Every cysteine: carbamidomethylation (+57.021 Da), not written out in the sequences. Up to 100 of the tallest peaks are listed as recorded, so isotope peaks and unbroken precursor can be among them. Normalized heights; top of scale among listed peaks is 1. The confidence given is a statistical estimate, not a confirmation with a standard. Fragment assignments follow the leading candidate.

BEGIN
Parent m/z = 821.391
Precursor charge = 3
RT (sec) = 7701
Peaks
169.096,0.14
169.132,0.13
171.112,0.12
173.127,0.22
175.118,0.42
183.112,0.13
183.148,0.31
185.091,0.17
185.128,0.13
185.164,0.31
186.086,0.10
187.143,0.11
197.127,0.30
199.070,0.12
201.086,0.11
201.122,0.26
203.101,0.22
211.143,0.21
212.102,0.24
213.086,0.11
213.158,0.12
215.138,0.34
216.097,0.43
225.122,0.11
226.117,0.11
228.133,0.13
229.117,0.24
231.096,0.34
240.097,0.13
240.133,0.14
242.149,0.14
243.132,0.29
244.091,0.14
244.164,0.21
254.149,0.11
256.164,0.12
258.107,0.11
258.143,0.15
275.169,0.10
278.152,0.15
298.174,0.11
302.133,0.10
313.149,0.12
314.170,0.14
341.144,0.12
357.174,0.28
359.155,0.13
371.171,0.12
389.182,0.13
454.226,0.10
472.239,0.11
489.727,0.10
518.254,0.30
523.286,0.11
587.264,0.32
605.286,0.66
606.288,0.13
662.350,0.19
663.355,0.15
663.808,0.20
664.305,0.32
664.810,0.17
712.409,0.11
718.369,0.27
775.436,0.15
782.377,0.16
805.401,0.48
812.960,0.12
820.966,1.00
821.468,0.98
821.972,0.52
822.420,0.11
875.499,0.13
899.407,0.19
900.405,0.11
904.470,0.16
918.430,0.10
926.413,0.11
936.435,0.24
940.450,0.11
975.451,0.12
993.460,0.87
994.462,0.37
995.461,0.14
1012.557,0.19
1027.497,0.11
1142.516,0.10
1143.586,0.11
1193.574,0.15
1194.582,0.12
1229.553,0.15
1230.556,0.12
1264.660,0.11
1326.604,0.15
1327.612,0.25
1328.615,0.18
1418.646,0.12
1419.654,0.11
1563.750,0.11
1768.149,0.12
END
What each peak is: 203.101 [a2] | 213.086 [b2-18] | 231.096 [b2] | 240.097 [internal-EAG-18] | 242.149 [internal-AGL] | 244.091 [internal-GGE] | 258.107 [internal-EAG] | 258.143 [y2-17] | 275.169 [y2] | 302.133 [b3] | 313.149 [internal-PNT] | 341.144 [b4-18] | 357.174 [internal-AGLD] | 359.155 [b4] | 371.171 [internal-PLC] | 389.182 [internal-SLGM] | 454.226 [b5-18] | 472.239 [b5] | 518.254 [y5] | 523.286 [internal-PNTPL] | 587.264 [b6] | 605.286 [y6] | 606.288 [y6 13C] | 718.369 [y7] | 782.377 [y15^2] | 805.401 [y8] | 899.407 [b9] | 900.405 [b9 13C] | 918.430 [y9-18] | 936.435 [y9] | 975.451 [y10-18] | 993.460 [y10] | 994.462 [y10 13C] | 995.461 [y10 13C2] | 1193.574 [y12] | 1194.582 [y12 13C] | 1563.750 [y15]
Proposed sequence: TEAGLDPNTPLCSLGMSLSGGEQK
Assignment confidence: near certain, 99%
Alternatives: none found
Chemical formula: C101H168N28O39S2
Calculated monoisotopic mass: 2461.1465 Da
Explained intensity: 37%
Cleavages seen: 14 of 23
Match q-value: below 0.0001
Species: Sparus aurata
Measured neutral mass: 2461.151 Da
Stretches of unproven order: T1-E2, P7-T9, P10-C12, S13-L14, G20-E22, Q23-K24
Likely interfering peptide: ELAPSDENWFYIR/2 at m/z 820.39, with 175.118 [y1] | 243.132 [b2] | 314.170 [b3] | 1027.497 [y7] | 1142.516 [y8] | 1229.553 [y9] | 1326.604 [y10]

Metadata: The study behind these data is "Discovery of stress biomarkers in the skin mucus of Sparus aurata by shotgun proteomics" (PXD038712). Sample from Sparus aurata. Recorded for this sample: material: skin mucus; treatment: hypoxia. Digestion enzyme: trypsin. Run on Q Exactive.